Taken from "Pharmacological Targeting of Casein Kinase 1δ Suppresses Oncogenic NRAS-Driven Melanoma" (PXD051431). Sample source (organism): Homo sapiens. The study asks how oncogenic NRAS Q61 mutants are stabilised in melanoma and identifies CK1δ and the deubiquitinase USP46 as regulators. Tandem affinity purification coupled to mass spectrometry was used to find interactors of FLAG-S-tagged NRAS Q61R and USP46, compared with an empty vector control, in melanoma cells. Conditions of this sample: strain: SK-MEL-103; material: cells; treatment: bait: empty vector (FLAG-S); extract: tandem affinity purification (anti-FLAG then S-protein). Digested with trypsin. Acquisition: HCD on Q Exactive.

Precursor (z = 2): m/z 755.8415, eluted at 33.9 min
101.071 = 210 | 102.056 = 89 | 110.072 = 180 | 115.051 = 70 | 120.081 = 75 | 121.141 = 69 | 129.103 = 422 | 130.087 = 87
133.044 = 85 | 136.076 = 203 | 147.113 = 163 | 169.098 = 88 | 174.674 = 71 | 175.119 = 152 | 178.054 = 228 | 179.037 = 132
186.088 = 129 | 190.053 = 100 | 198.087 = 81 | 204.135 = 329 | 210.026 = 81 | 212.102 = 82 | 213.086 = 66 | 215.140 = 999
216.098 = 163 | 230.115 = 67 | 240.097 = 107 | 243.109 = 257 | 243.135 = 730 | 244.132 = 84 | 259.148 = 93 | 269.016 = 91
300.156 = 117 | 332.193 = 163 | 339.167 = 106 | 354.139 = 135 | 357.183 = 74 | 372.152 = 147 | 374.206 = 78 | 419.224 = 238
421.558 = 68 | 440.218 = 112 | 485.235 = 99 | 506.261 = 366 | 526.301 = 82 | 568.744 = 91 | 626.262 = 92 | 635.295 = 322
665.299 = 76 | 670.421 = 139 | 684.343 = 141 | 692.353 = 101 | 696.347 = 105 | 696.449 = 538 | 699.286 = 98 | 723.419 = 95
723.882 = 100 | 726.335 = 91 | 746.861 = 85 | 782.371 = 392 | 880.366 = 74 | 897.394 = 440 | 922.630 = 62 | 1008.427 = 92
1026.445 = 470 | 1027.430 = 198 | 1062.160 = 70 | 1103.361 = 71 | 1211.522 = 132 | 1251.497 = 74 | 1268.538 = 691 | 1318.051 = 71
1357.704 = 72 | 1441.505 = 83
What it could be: {"LEGGQEDFESSGAGK": "firm"}
PTMs: none
Elemental formula: C62H95N17O27
Calculated mass: 1509.6583 Da
Precursor mass error: +6.7 ppm
Explained intensity: 64%
Bond coverage: 13 of 14
Source protein: Keratin, type I cytoskeletal 9 (KRT9, P35527)
Protein positions: 458-472
Species: Homo sapiens
Observed mass: 1509.668 Da
Order not shown by the fragments: G12-A13
Interpreted peaks:
mz,ion
101.071,imm Q
102.056,imm E
115.051,int GG
120.081,imm F
129.103,y1-H2O
130.087,y1-NH3
147.113,y1
186.088,int GQ
198.087,int SGA-H2O
204.135,y2
215.140,a2
216.098,int SGA
243.109,int GGQ
243.135,b2
300.156,b3
332.193,y4
339.167,b4-H2O
357.183,b4
372.152,int EGGQ
419.224,y5
485.235,b5
506.261,y6
568.744,y11-H2O(2+)
626.262,y13-NH3(2+)
635.295,y7
699.286,y14(2+)
782.371,y8
880.366,y9-NH3
897.394,y9
1008.427,y10-H2O
1026.445,y10
1211.522,y12
1251.497,y13-NH3
1268.538,y13